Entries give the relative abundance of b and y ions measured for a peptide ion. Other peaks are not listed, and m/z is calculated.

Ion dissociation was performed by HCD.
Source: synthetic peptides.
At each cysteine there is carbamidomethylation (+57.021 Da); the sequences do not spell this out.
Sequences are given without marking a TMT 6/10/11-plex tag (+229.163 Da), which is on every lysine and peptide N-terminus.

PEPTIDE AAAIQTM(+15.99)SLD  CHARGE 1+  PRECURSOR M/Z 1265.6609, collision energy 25
Masse 556.366 Int. 100 [b4], Masse 684.424 Int. 97 [b5], Masse 785.472 Int. 61 [b6], Masse 1132.623 Int. 52 [b9], Masse 443.282 Int. 49 [b3],
Masse 932.507 Int. 34 [b7], Masse 1019.539 Int. 34 [b8], Masse 372.244 Int. 20 [b2], Masse 301.207 Int. 14 [b1], Masse 965.461 Int. 6 [y9],
Masse 710.303 Int. 4 [y6], Masse 582.244 Int. 3 [y5], Masse 894.424 Int. 3 [y8]

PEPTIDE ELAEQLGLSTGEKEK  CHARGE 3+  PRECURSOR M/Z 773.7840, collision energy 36
Masse 376.276 Int. 100 [y1], Masse 800.435 Int. 78 [b5], Masse 359.213 Int. 56 [b1], Masse 703.916 Int. 56 [y9^2], Masse 1083.625 Int. 56 [b8],
Masse 472.297 Int. 44 [b2], Masse 543.334 Int. 44 [b3], Masse 672.377 Int. 33 [b4], Masse 760.458 Int. 33 [y10^2], Masse 889.009 Int. 33 [y12^2],
Masse 970.541 Int. 33 [b7], Masse 981.070 Int. 33 [y14^2], Masse 1048.640 Int. 33 [y5], Masse 824.488 Int. 22 [y11^2], Masse 913.519 Int. 22 [b6],
Masse 505.318 Int. 11 [y2], Masse 524.824 Int. 11 [y5^2], Masse 575.348 Int. 11 [y6^2], Masse 675.406 Int. 11 [y8^2], Masse 924.528 Int. 11 [y13^2],
Masse 1149.688 Int. 11 [y6], Masse 1170.657 Int. 11 [b9], Masse 1236.720 Int. 11 [y7]

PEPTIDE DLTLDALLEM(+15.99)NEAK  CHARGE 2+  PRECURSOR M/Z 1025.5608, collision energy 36
Masse 787.440 Int. 100 [b5], Masse 971.561 Int. 56 [b7], Masse 345.197 Int. 53 [b1], Masse 858.477 Int. 50 [b6], Masse 376.276 Int. 40 [y1],
Masse 447.313 Int. 37 [y2], Masse 559.329 Int. 37 [b3], Masse 458.281 Int. 28 [b2], Masse 1084.645 Int. 28 [b8], Masse 672.413 Int. 22 [b4],
Masse 690.398 Int. 21 [y4], Masse 1213.688 Int. 20 [b9], Masse 576.355 Int. 12 [y3], Masse 1263.682 Int. 7 [y9], Masse 837.434 Int. 6 [y5],
Masse 1079.560 Int. 6 [y7], Masse 966.476 Int. 5 [y6], Masse 1192.645 Int. 4 [y8], Masse 1378.708 Int. 4 [y10], Masse 1592.840 Int. 2 [y12],
Masse 1474.766 Int. 1 [b11], Masse 1491.793 Int. 1 [y11], Masse 1603.809 Int. 1 [b12]

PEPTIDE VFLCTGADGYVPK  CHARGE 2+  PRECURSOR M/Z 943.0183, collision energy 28
Masse 473.328 Int. 100 [y2], Masse 792.482 Int. 30 [y5], Masse 1093.555 Int. 24 [b8], Masse 329.239 Int. 17 [b1], Masse 1412.708 Int. 17 [b11],
Masse 589.391 Int. 14 [b3], Masse 476.307 Int. 11 [b2], Masse 572.397 Int. 11 [y3], Masse 749.422 Int. 9 [b4], Masse 907.491 Int. 9 [b6],
Masse 1313.640 Int. 8 [b10], Masse 850.469 Int. 7 [b5], Masse 978.528 Int. 7 [b7], Masse 1035.567 Int. 7 [y8], Masse 376.276 Int. 5 [y1],
Masse 1136.615 Int. 5 [y9], Masse 1296.646 Int. 5 [y10], Masse 1150.576 Int. 4 [b9], Masse 1556.798 Int. 3 [y12], Masse 735.460 Int. 2 [y4],
Masse 1409.730 Int. 2 [y11]

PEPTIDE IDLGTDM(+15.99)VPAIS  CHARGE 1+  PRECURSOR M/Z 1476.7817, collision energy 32
Masse 844.461 Int. 100 [b6], Masse 458.281 Int. 59 [b2], Masse 991.497 Int. 46 [b7], Masse 1090.565 Int. 29 [b8], Masse 571.365 Int. 21 [b3],
Masse 343.254 Int. 18 [b1], Masse 628.387 Int. 15 [b4], Masse 729.434 Int. 13 [b5], Masse 387.224 Int. 10 [y4], Masse 1258.655 Int. 4 [b10],
Masse 1187.618 Int. 2 [b9], Masse 486.292 Int. 1 [y5], Masse 1371.739 Int. 1 [b11]

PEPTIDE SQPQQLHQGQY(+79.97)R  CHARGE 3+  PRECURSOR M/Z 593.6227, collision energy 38
Masse 445.261 Int. 100 [b2], Masse 603.229 Int. 73 [y4], Masse 798.431 Int. 53 [b5], Masse 868.346 Int. 38 [y6], Masse 670.372 Int. 37 [b4],
Masse 911.515 Int. 33 [b6], Masse 434.677 Int. 31 [y6^2], Masse 175.119 Int. 13 [y1], Masse 981.430 Int. 13 [y7], Masse 524.790 Int. 11 [b7^2],
Masse 317.202 Int. 9 [b1], Masse 588.820 Int. 8 [b8^2], Masse 667.804 Int. 7 [y10^2], Masse 731.287 Int. 6 [y5], Masse 542.314 Int. 5 [b3],
Masse 418.149 Int. 4 [y2], Masse 491.219 Int. 4 [y7^2], Masse 546.207 Int. 3 [y3], Masse 617.331 Int. 3 [b9^2], Masse 681.360 Int. 3 [b10^2]

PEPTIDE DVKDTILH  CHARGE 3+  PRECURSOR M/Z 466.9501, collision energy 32
Masse 565.845 Int. 100 [b6^2], Masse 156.077 Int. 96 [y1], Masse 622.387 Int. 82 [b7^2], Masse 509.303 Int. 57 [b5^2], Masse 458.779 Int. 39 [b4^2],
Masse 269.161 Int. 16 [y2], Masse 401.265 Int. 4 [b3^2], Masse 345.197 Int. 2 [b1], Masse 483.293 Int. 2 [y4]

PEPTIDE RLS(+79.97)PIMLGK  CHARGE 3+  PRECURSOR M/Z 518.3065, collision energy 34
Masse 433.297 Int. 100 [y2], Masse 546.381 Int. 77 [y3], Masse 677.422 Int. 68 [y4], Masse 376.276 Int. 50 [y1], Masse 887.559 Int. 43 [y6],
Masse 438.749 Int. 38 [b5^2], Masse 333.681 Int. 35 [b3^2], Masse 504.269 Int. 31 [b6^2], Masse 193.639 Int. 11 [b1^2], Masse 444.283 Int. 9 [y6^2],
Masse 560.811 Int. 9 [b7^2], Masse 386.271 Int. 5 [b1], Masse 790.506 Int. 5 [y5], Masse 250.181 Int. 4 [b2^2], Masse 273.694 Int. 4 [y3^2],
Masse 339.215 Int. 2 [y4^2], Masse 499.355 Int. 2 [b2]

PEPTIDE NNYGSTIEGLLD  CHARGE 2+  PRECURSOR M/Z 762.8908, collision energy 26
Masse 1165.569 Int. 100 [b9], Masse 1278.653 Int. 45 [b10], Masse 866.421 Int. 42 [b6], Masse 979.505 Int. 31 [b7], Masse 247.129 Int. 28 [y2],
Masse 1108.547 Int. 27 [b8], Masse 621.319 Int. 10 [b3], Masse 678.341 Int. 10 [b4], Masse 765.373 Int. 9 [b5], Masse 546.277 Int. 7 [y5],
Masse 458.256 Int. 5 [b2]

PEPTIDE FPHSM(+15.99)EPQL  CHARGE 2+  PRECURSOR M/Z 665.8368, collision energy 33
Masse 357.213 Int. 100 [y3], Masse 487.734 Int. 67 [b6^2], Masse 600.289 Int. 50 [b8^2], Masse 974.460 Int. 46 [b6], Masse 536.260 Int. 41 [b7^2],
Masse 611.350 Int. 38 [b3], Masse 377.239 Int. 27 [b1], Masse 423.212 Int. 20 [b5^2], Masse 698.382 Int. 17 [b4], Masse 349.695 Int. 15 [b4^2],
Masse 260.160 Int. 12 [y2], Masse 845.418 Int. 11 [b5], Masse 486.256 Int. 4 [y4], Masse 954.435 Int. 3 [y8], Masse 474.291 Int. 2 [b2]